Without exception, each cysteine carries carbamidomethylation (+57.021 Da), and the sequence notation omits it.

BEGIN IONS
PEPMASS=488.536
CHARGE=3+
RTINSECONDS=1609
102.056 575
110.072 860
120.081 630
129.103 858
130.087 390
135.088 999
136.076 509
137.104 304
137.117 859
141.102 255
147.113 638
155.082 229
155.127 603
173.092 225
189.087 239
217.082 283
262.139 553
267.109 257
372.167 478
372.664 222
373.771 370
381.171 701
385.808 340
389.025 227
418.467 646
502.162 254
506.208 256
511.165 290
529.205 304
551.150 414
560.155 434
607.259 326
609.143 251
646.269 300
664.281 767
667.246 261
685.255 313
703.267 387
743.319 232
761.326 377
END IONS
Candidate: FDHESSPGTDEDK
Assignment confidence: 99%
PTMs: none | Matched intensity: 57% | From protein: Peptidyl-prolyl cis-trans isomerase G (PPIG, Q13427) | Residues: 740-752 | Order not shown by the fragments: F1-E4, D10-E11
Assigned peaks: 110.072 (immonium H) | 129.103 (y1-H2O) | 664.281 (y6) | 381.171 (y7++) | 147.113 (y1) | 120.081 (immonium F) | 102.056 (immonium E) | 262.139 (y2) | 372.167 (a3) | 130.087 (y1-NH3) | 703.267 (b6) | 761.326 (y7) | 607.259 (y5) | 685.255 (b6-H2O) | 529.205 (b4) | 646.269 (y6-H2O) | 217.082 (internal-ES) | 267.109 (internal-HE) | 506.208 (y4) | 189.087 (internal-ES-CO) | 743.319 (y7-H2O) | 155.082 (internal-PG)

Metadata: The sample is from Homo sapiens. Sample conditions: material: formalin-fixed paraffin-embedded tumor tissue; clinical group: diffuse large B-cell lymphoma; mixed: patient tumor and super-SILAC cell line standard; extract: tryptic peptides, strong anion exchange fractionation. Protease: trypsin. Fragment ions were generated by HCD.